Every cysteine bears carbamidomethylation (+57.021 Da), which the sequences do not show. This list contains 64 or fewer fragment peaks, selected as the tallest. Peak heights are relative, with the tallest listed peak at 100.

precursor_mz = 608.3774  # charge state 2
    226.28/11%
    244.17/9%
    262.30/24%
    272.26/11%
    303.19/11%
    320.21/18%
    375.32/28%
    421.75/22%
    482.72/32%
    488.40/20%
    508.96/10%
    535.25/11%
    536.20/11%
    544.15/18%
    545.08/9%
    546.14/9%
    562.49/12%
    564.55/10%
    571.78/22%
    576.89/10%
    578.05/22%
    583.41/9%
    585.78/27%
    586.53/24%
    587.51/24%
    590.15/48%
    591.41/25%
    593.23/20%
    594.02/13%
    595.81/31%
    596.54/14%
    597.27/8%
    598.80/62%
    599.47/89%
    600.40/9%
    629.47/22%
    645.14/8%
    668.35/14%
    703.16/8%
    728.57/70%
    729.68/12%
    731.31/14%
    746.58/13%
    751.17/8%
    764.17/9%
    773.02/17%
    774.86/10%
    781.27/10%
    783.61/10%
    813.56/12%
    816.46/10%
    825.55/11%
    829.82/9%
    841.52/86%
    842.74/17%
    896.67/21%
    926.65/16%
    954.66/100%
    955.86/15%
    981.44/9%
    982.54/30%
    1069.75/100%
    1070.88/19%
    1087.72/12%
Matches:
#1 YRIPVVLLDK [secure, 99%]
Elemental formula: C58H98N14O14
Precursor mass error: +1.3 ppm
Cleavages seen: 7 of 9
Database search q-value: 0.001
Taxon: Saccharomyces cerevisiae
Measured neutral mass: 1214.740 Da
Stretches of unproven order: Y1-R2, P4-V5
Peak annotations:
244.17,y2-H2O
262.30,y2
303.19,b2-NH3
320.21,b2
375.32,y3
488.40,y4
587.51,y5
599.47,prec-H2O++
629.47,b5
728.57,b6
729.68,b6 isotope
783.61,y7
841.52,b7
896.67,y8
954.66,b8
955.86,b8 isotope
1069.75,b9
1070.88,b9 isotope

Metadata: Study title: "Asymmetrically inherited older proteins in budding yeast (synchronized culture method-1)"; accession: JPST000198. The sample comes from Saccharomyces cerevisiae. Sample details: material: daughter cells; treatment: alpha-factor synchronization; time: one cell cycle after G1 release; fraction: fraction 21. The enzyme used for digestion was trypsin. The instrument in this experiment was LTQ Orbitrap. Fragment tolerance: 0.5 m/z.